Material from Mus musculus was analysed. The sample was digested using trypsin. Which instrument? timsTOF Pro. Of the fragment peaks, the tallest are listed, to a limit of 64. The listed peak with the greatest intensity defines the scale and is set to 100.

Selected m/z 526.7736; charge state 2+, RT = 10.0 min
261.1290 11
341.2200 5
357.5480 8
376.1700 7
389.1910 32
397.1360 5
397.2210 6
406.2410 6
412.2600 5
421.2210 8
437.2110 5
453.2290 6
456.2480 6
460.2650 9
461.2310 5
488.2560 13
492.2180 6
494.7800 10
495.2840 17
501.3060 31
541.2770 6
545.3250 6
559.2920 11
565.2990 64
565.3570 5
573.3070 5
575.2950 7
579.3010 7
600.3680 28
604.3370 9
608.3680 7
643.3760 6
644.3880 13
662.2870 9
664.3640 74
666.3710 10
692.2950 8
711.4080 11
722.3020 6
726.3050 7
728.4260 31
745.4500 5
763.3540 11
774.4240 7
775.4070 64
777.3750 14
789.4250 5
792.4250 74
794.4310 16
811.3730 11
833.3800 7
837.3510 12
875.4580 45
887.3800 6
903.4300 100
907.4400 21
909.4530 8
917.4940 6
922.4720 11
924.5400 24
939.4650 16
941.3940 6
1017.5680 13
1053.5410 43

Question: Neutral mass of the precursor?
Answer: 1051.533 Da, which is the difference m/z − 1.00728 multiplied by 2.

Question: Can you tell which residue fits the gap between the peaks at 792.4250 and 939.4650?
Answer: Difference 147.0400, in line with methionine (M) with oxidation (residue mass 147.0354).

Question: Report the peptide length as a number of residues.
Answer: The peptide is 9 residues long.

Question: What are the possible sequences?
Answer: IM(ox)QVIAM(ox)SK
Reliability: 0.90

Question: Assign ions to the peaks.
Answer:
mz,ion
261.1290,b_2
341.2200,int(QVI)
389.1910,b_3
461.2310,y_8-H2O^2
488.2560,b_4
494.7800,precursor-CH4SO^2
501.3060,y_5-CH4SO
565.2990,y_5
600.3680,y_6-CH4SO
664.3640,y_6
728.4260,y_7-CH4SO
774.4240,y_7-H2O
775.4070,y_7-NH3
792.4250,y_7
939.4650,y_8

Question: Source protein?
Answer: Phospholipid phosphatase-related protein type 4 (Plppr4, Q7TME0), residues 578 to 586.

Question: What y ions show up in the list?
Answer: y5, y6, y7 and y8.

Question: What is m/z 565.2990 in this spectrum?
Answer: The peak at m/z 565.2990 comes from y_5, that is, the last 5 residues (IAMSK), charge 1+.

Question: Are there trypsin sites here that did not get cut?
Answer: Zero.